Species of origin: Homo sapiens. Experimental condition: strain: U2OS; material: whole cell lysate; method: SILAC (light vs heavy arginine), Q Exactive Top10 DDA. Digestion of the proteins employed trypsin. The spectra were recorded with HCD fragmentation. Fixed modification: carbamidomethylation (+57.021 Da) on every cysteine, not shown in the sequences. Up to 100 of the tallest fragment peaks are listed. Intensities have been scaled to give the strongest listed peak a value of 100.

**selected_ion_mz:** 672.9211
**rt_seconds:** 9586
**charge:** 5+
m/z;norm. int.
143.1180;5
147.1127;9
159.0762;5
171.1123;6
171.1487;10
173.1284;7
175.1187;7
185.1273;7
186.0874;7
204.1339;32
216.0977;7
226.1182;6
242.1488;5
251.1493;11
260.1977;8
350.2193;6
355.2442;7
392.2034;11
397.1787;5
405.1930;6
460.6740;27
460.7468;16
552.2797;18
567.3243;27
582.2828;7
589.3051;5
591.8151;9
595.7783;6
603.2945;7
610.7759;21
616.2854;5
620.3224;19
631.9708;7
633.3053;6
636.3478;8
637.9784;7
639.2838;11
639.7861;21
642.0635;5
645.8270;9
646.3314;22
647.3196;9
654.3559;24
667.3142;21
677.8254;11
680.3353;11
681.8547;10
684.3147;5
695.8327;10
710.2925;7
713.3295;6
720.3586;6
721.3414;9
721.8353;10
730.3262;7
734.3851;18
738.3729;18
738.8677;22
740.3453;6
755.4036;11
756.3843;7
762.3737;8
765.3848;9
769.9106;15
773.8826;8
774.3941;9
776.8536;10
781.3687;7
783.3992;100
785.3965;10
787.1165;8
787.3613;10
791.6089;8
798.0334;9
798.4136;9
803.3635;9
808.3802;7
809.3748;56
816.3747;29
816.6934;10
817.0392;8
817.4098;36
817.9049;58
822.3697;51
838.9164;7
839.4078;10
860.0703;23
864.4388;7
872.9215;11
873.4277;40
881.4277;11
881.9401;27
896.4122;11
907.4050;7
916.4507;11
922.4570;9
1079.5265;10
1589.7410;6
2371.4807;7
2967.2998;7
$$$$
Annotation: 783.3992 is b7, 822.3697 is y21^3, 204.1339 is y2, 567.3243 is b5, 654.3559 is b6, 860.0703 is y22^3, 916.4507 is y8, 677.8254 is y11^2, 755.4036 is a7, 392.2034 is b7^2, 776.8536 is y13-NH3^2, 171.1487 is a2, 721.3414 is y12^2, 147.1127 is y1, 803.3635 is y20^3, 765.3848 is b7-H2O, 636.3478 is b6-H2O, 838.9164 is b15^2, 355.2442 is b3, 595.7783 is y10-NH3^2
Interpretation: VVRPDSELGERPPEDN[+0.9840]QSFQYDHEAFLGK 0.45; alternatively VVRPDSELGERPPEDNQ[+0.9840]SFQYDHEAFLGK 0.45; alternatively VVRPDSELGERPPEDNQSFQYDHEAFLGK selected as M+1 0.05
Protein's organism: Homo sapiens | Neutral mass: 3359.569 Da